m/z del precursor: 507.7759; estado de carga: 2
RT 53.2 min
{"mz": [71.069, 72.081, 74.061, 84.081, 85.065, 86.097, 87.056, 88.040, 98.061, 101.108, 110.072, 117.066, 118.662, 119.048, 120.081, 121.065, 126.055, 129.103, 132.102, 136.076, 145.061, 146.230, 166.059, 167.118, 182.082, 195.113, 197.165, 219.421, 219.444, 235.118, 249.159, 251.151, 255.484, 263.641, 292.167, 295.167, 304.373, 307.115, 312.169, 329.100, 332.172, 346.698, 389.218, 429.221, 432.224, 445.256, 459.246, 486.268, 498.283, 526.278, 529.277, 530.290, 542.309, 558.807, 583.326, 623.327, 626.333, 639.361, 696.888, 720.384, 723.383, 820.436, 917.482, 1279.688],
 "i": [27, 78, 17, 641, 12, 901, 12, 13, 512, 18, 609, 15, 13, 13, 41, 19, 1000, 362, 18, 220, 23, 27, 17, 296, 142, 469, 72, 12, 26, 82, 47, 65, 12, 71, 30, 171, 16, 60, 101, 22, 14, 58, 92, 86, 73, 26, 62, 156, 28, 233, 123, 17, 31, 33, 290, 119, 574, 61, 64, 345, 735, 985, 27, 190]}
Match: PPPPPPHIY
Estimated confidence: tentative
Runners-up: PPPPPPHLY - tentative
The sequence fits with Ile and with Leu.
Neutral mass: 1013.537 Da
Annotated peaks (first sequence): 86.097 [immonium L/I], 110.072 [immonium H], 136.076 [immonium Y], 167.118 [a2], 182.082 [y1], 195.113 [b2], 235.118 [int. PH], 251.151 [int. HI], 292.167 [b3], 295.167 [y2], 332.172 [int. PPH], 389.218 [b4], 432.224 [y3], 445.256 [int. PPHI], 459.246 [y8^2+], 486.268 [b5], 526.278 [int. PPPPH], 529.277 [y4], 542.309 [int. PPPHI], 583.326 [b6], 623.327 [int. PPPPPH], 626.333 [y5], 639.361 [int. PPPPHI], 720.384 [b7], 723.383 [y6], 820.436 [y7], 917.482 [y8]

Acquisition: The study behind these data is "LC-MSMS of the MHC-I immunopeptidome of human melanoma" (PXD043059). The sample originates from Homo sapiens. Experimental condition: extract: MHC class I immunoprecipitated peptides. Digestion enzyme: none used. The instrument was orbitrap.